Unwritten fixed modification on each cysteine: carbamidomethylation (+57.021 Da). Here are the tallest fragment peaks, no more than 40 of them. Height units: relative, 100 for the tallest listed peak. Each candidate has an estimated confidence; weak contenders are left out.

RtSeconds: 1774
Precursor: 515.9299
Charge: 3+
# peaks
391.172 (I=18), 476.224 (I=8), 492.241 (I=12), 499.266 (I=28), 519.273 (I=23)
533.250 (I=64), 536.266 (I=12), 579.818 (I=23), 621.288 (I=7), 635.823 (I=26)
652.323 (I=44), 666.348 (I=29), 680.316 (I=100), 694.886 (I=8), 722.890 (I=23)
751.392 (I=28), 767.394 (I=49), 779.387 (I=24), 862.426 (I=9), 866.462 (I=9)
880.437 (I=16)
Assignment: (fo)-SRGFGFVTFKDEK
How sure: 65%
Next best: S(fo)RGFGFVTFKDEK (20%)
The site of the modification is ambiguous.
Peak labels (top candidate): 519.273 y_4 | 666.348 y_5 | 767.394 y_6 | 866.462 y_7 | 476.224 b_4 | 533.250 b_5 | 680.316 b_6 | 779.387 b_7 | 880.437 b_8 | 635.823 b_11²⁺ | 862.426 b_8-H2O | 652.323 a_6 | 751.392 a_7

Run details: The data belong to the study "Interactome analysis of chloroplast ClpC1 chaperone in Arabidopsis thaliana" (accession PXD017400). The sample was taken from Arabidopsis thaliana. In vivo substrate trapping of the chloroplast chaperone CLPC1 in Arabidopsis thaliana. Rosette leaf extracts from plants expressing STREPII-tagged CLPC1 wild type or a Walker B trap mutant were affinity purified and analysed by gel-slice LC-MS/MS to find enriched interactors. The digesting enzyme was trypsin. Data were collected on Q Exactive.